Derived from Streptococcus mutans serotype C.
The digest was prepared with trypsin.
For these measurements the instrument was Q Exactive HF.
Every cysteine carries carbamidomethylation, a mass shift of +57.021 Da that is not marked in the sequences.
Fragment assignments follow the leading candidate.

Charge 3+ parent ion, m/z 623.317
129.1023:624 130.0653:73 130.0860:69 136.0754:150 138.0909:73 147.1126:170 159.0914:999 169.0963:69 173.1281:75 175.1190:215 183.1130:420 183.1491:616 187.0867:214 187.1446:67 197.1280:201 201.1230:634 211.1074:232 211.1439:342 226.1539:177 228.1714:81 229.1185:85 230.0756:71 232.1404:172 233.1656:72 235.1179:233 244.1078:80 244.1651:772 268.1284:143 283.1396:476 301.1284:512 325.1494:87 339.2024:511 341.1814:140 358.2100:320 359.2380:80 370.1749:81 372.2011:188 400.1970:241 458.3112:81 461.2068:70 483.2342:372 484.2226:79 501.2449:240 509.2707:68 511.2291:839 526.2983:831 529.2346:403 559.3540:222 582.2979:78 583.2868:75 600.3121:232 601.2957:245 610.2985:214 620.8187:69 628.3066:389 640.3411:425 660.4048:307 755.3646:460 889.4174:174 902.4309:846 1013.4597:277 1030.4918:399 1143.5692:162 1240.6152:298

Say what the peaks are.
- 129.1023: y1-H2O
- 130.0860: y1-NH3
- 147.1126: y1
- 159.0914: immonium W
- 169.0963: int PA
- 183.1491: int PL-CO
- 197.1280: int VP
- 201.1230: a2
- 211.1074: b2-H2O
- 211.1439: int PL
- 226.1539: y2-H2O
- 229.1185: b2
- 230.0756: int DN
- 244.1078: int GW
- 244.1651: y2
- 268.1284: b3-H2O
- 283.1396: int NPA
- 301.1284: int GGW
- 325.1494: b4-H2O
- 339.2024: int PLQ
- 341.1814: y3-NH3
- 358.2100: y3
- 400.1970: int VGGW
- 501.2449: a5
- 509.2707: y5-NH3
- 511.2291: b5-H2O
- 526.2983: y5
- 529.2346: b5
- 600.3121: a6
- 601.2957: int PLQFD
- 610.2985: b6-H2O
- 620.8187: y11++
- 628.3066: b6
- 640.3411: y6
- 755.3646: y7
- 902.4309: y8
- 1013.4597: y9-NH3
- 1030.4918: y9
- 1143.5692: y10
- 1240.6152: y11

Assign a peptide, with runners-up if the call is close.
EVGGWVPLQFDNPANPK, confident